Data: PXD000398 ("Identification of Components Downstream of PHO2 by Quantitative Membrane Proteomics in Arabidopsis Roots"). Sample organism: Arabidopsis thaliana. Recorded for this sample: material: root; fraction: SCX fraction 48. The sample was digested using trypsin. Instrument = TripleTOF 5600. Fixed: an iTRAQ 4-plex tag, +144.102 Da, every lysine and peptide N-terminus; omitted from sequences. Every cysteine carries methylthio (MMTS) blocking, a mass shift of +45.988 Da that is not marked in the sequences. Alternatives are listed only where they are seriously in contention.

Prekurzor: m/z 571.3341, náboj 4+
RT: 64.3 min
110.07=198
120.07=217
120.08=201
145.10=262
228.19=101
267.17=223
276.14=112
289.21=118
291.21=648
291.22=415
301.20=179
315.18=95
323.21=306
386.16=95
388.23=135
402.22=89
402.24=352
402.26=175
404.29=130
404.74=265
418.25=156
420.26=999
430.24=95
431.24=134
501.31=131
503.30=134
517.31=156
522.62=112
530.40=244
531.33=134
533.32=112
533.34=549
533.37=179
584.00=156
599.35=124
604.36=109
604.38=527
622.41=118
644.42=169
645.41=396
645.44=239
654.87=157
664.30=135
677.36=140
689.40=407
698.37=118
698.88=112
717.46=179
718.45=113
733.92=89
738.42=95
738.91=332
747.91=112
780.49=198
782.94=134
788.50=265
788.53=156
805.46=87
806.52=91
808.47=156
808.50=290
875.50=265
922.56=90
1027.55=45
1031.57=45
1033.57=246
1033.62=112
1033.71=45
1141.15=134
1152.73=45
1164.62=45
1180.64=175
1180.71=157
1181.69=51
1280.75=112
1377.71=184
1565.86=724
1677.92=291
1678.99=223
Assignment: LKDYPQFQSVALAIEK
Conf.: 99%
Mods: only the fixed ones; Elemental formula: C98[13C]9H172N23[15N]3O28; Calculated monoisotopic mass: 2281.3047 Da; Error: +1.1 ppm; Observed mass: 2281.307 Da; Order not fixed by the main ion series: L1-K2, Q6-F7
What each peak is: {"imm(F)": 120.08, "y1": 291.22, "b3++": 323.21, "internal KD": 388.23, "y2-H2O": 402.24, "b4++": 404.74, "y2": 420.26, "b2": 530.40, "y3": 533.34, "y4": 604.38, "b3": 645.41, "b8++": 654.87, "y11++": 689.40, "b9++": 698.37, "y5": 717.46, "b10-H2O++": 738.91, "b10++": 747.91, "a4": 780.49, "y6": 788.50, "b4": 808.47, "b13++": 875.50, "b7": 1180.64, "b11": 1565.86}